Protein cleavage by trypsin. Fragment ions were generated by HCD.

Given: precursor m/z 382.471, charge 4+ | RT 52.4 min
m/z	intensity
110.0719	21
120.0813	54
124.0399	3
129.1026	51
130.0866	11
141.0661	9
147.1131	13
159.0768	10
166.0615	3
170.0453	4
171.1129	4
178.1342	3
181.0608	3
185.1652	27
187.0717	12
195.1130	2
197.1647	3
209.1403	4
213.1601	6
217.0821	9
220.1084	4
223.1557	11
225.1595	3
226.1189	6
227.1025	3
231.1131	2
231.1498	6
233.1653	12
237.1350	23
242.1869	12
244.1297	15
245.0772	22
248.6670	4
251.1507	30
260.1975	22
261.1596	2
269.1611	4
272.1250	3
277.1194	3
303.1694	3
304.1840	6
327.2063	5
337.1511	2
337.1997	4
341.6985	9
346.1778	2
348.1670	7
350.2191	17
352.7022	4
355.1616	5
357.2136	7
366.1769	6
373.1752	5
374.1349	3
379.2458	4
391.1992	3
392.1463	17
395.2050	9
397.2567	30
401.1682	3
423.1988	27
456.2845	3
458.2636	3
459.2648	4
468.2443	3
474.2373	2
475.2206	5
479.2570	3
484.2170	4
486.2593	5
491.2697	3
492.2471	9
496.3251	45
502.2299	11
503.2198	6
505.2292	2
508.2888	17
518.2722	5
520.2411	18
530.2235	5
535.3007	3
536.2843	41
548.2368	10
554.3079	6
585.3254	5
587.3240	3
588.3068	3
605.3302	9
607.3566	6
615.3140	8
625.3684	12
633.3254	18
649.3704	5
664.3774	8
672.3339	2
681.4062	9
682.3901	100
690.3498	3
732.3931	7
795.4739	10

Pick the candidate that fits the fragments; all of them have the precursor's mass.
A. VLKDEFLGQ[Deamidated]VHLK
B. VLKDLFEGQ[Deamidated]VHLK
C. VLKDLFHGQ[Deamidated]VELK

A, peptide VLKDEFLGQ[Deamidated]VHLK. b and y ion matches: 13 for A, 10 for B and 4 for C.

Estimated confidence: very high
Explained peaks:
147.1131,y1
260.1975,y2
397.2567,y3
496.3251,y4
248.6670,y4 2+
625.3684,y5
682.3901,y6
341.6985,y6 2+
795.4739,y7
213.1601,b2
456.2845,b4
585.3254,b5
732.3931,b6
129.1026,y1-H2O
130.0866,y1-NH3
242.1869,y2-H2O
379.2458,y3-H2O
185.1652,a2
350.2191,internal-VHL
355.1616,internal-KDE-H2O
357.2136,internal-LKD
366.1769,internal-Q[Deamidated]VH
373.1752,internal-KDE
374.1349,internal-DEF-H2O
392.1463,internal-DEF
423.1988,internal-GQ[Deamidated]VH
486.2593,internal-LKDE
505.2292,internal-DEFL
520.2411,internal-KDEF
110.0719,imm. H
120.0813,imm. F